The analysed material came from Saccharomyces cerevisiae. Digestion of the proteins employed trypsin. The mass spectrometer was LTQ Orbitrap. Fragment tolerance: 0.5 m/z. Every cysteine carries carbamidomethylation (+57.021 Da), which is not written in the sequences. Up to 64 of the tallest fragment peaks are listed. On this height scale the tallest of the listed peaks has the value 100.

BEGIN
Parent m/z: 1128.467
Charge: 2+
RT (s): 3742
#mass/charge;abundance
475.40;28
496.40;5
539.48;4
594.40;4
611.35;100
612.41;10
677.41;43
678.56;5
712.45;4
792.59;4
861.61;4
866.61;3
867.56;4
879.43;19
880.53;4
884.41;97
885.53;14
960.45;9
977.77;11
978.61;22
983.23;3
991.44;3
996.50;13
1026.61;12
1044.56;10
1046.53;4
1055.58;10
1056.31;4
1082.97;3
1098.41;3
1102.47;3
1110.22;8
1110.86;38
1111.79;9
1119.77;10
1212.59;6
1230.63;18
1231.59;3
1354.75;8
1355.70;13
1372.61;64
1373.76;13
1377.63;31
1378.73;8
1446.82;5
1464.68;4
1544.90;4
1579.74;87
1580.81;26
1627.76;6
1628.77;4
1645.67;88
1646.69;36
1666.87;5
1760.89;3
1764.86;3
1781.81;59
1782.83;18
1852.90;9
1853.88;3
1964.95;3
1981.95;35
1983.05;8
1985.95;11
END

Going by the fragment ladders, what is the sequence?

Neutral precursor mass: 2254.919 Da, from m/z 1128.467 at charge 2+.

y ladder, read from the C-terminal end, beginning with water plus a proton (19.018):
y? 475.40: +456.38 = a stretch that the mass alone does not identify
y? 677.41: +202.01 = perhaps A + M, or D + S, or T + T (order unknown)
y? 792.59: +115.18 = D
y? 879.43: +86.84 = S
y? 1026.61: +147.18 = F
y? 1372.61: +346.00 = perhaps C(+57.02) + W (order unknown)
y? 1645.67: +273.06 = perhaps C(+57.02) + L/I, or S + W (order unknown)
y? 1760.89: +115.22 = D
y? 1985.95: +225.06 = perhaps K/Q + P (order unknown)
The whole peptide (MH+) lies 269.98 above the last y ion, matching perhaps N + R (order unknown)

b ions, from the N-terminus, starting at a proton (1.007):
b? 496.40: +495.39 = a stretch that the mass alone does not identify
b? 611.35: +114.95 = D
b? 712.45: +101.10 = T
b? 884.41: +171.96 = perhaps A + T, or D + G (order unknown)
b? 1044.56: +160.15 = C(+57.02)
b? 1230.63: +186.07 = W
b? 1377.63: +147.00 = F
b? 1464.68: +87.05 = S
b? 1579.74: +115.06 = D
b? 1666.87: +87.13 = S
b? 1781.81: +114.94 = D
b? 1852.90: +71.09 = A
b? 1981.95: +129.05 = E
MH+ less water exceeds the last b ion by 255.97, corresponding to perhaps K/Q + K/Q

Partial sequence: {269.98}{225.06}DT{171.96}CWFSDSDAE{255.97}.

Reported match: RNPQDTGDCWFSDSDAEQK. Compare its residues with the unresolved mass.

RN accounts for the 269.98 gap (calc. 270.144).
PQ accounts for the 225.06 gap (calc. 225.111).
GD accounts for the 171.96 gap (calc. 172.048).
QK accounts for the 255.97 gap (calc. 256.154).
Calculated mass 2254.919 Da; observed 2254.919 Da.

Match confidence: 99%
Interpreted peaks:
y4: 475.40
b4: 496.40
b5-NH3: 594.40
b5: 611.35
b5 13C: 612.41
y6: 677.41
y6 13C: 678.56
b6: 712.45
y7: 792.59
b8-H2O: 866.61
b8-NH3: 867.56
y8: 879.43
y8 13C: 880.53
b8: 884.41
b8 13C: 885.53
b17^2: 991.44
y9: 1026.61
b9: 1044.56
b18^2: 1055.58
parent-H2O^2: 1119.77
b10: 1230.63
b10 13C: 1231.59
y11-H2O: 1354.75
y11-NH3: 1355.70
y11: 1372.61
y11 13C: 1373.76
b11: 1377.63
b11 13C: 1378.73
b12-H2O: 1446.82
b12: 1464.68
b13: 1579.74
b13 13C: 1580.81
y14-H2O: 1627.76
y14: 1645.67
y14 13C: 1646.69
b14: 1666.87
y15: 1760.89
b15-NH3: 1764.86
b15: 1781.81
b15 13C: 1782.83
b16: 1852.90
b16 13C: 1853.88
b17-NH3: 1964.95
b17: 1981.95
b17 13C: 1983.05
y17: 1985.95